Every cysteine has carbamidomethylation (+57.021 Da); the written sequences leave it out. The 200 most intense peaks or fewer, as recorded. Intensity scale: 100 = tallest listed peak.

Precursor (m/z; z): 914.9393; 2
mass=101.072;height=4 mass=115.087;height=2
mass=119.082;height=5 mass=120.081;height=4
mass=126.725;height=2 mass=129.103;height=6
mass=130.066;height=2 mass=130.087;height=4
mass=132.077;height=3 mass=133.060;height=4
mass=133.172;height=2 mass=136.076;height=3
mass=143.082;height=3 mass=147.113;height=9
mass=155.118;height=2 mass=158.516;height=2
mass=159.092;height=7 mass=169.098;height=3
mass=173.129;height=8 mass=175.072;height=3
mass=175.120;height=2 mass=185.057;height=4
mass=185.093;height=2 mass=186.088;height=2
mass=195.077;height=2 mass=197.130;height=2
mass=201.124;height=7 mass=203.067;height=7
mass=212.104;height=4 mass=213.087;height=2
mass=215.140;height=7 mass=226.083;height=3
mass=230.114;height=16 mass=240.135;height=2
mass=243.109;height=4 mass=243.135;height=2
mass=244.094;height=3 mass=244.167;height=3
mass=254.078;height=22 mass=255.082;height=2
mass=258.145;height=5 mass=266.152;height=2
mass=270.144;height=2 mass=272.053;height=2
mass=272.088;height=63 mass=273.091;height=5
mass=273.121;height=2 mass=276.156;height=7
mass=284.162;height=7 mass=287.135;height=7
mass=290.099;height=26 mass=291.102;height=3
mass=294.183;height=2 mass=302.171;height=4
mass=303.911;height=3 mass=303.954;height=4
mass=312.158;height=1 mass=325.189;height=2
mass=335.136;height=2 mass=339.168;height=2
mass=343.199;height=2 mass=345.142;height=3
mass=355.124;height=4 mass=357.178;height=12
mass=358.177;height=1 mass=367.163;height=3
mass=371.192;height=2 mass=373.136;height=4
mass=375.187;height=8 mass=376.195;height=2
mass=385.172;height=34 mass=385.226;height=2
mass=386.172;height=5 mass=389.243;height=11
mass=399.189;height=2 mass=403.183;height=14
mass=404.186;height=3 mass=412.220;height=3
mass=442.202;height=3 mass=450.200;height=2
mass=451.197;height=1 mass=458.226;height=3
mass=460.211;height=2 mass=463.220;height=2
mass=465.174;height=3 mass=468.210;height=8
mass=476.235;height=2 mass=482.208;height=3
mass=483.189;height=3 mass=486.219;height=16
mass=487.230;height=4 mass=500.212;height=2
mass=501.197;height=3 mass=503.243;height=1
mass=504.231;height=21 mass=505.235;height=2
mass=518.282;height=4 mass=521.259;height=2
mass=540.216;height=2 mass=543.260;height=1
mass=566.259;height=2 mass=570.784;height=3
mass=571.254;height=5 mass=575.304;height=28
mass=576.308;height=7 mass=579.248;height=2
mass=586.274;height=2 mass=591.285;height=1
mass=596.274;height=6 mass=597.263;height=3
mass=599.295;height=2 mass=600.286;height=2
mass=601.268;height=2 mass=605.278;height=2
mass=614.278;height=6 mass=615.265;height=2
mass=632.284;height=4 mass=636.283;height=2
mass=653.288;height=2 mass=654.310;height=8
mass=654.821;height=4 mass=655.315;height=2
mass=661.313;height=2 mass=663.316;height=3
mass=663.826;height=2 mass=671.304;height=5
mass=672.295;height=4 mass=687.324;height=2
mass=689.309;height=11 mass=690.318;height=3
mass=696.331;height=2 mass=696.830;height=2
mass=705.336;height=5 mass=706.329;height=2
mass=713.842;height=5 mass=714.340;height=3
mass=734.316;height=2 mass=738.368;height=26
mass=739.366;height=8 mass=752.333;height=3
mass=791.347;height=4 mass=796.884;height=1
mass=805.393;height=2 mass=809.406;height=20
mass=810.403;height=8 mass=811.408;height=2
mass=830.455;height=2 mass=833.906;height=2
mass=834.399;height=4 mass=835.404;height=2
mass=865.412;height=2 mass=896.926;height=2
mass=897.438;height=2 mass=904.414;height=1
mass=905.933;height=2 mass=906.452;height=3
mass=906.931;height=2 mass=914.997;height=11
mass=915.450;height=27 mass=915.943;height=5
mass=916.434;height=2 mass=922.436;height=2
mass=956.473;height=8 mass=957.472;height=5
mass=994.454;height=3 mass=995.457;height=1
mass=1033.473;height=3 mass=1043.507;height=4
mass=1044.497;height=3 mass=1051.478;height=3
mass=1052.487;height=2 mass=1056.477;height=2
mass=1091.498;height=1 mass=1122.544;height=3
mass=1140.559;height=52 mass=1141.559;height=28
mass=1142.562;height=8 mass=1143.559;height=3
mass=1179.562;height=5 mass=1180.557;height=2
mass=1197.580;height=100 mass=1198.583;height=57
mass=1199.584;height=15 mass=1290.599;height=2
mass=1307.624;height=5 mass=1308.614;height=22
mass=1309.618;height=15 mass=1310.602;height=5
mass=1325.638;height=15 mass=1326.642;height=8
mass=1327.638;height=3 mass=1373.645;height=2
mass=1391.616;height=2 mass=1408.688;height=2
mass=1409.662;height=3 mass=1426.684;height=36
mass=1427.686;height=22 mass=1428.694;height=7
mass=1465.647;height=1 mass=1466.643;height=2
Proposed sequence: DSSITQGPSFAYGELEK (near certain)
Elemental formula: C80H121N19O30 | Precursor error: +6.2 ppm | Share of listed intensity explained: 72% | Bond coverage: 15 of 16 | From protein: Myosin-11 (Myh11, A0A338P6K2) | Precursor neutral mass: 1827.864 Da | Residues the ladder does not order: D1-S2
Peaks accounted for:
- 101.072: Imm-Q
- 120.081: Imm-F
- 129.103: y1-H2O
- 130.087: y1-NH3
- 136.076: Imm-Y
- 147.113: y1
- 173.129: internal-SI-CO
- 175.072: a2
- 185.057: b2-H2O
- 185.093: internal-PS
- 186.088: internal-QG
- 197.130: internal-IT-H2O
- 201.124: internal-SI
- 203.067: b2
- 212.104: internal-TQ-H2O
- 215.140: internal-IT
- 230.114: internal-TQ
- 243.135: internal-EL
- 258.145: y2-H2O
- 272.088: b3-H2O
- 273.091: b3-H2O M+1
- 276.156: y2
- 284.162: internal-SIT-H2O
- 287.135: internal-TQG
- 290.099: b3
- 291.102: b3 M+1
- 302.171: internal-SIT
- 325.189: internal-ITQ-H2O
- 343.199: internal-ITQ
- 375.187: a4
- 385.172: b4-H2O
- 389.243: y3
- 403.183: b4
- 404.186: b4 M+1
- 463.220: internal-YGEL
- 476.235: a5
- 486.219: b5-H2O
- 504.231: b5
- 505.235: b5 M+1
- 518.282: y4
- 566.259: internal-PSFAY
- 570.784: y10++
- 575.304: y5
- 576.308: y5 M+1
- 599.295: y11++
- 614.278: b6-H2O
- 615.265: b6-NH3
- 632.284: b6
- 661.313: a7
- 671.304: b7-H2O
- 689.309: b7
- 690.318: b7 M+1
- 705.336: y13-NH3++
- 713.842: y13++
- 714.340: y13++ M+1
- 738.368: y6
- 739.366: y6 M+1
- 805.393: y15-NH3++
- 809.406: y7
- 810.403: y7 M+1
- 811.408: y7 M+2
- 905.933: parent-H2O++
- 956.473: y8
- 957.472: y8 M+1
- 1043.507: y9
- 1091.498: b11
- 1122.544: y10-H2O
- 1140.559: y10
- 1141.559: y10 M+1
- 1142.562: y10 M+2
- 1143.559: y10 M+3
- 1179.562: y11-H2O
- 1180.557: y11-H2O M+1
- 1197.580: y11
- 1198.583: y11 M+1
- 1199.584: y11 M+2
- 1307.624: y12-H2O
- 1308.614: y12-NH3
- 1309.618: y12-NH3 M+1
- 1325.638: y12
- 1326.642: y12 M+1
- 1327.638: y12 M+2
- 1408.688: y13-H2O
- 1409.662: y13-NH3
- 1426.684: y13
- 1427.686: y13 M+1
- 1428.694: y13 M+2

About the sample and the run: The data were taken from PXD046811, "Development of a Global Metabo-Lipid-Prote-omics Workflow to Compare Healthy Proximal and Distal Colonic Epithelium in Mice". Sample origin: Mus musculus. Recorded for this sample: genotype: wild type; health: healthy. The proteins underwent trypsin digestion. Instrument: Q Exactive HF-X, HCD.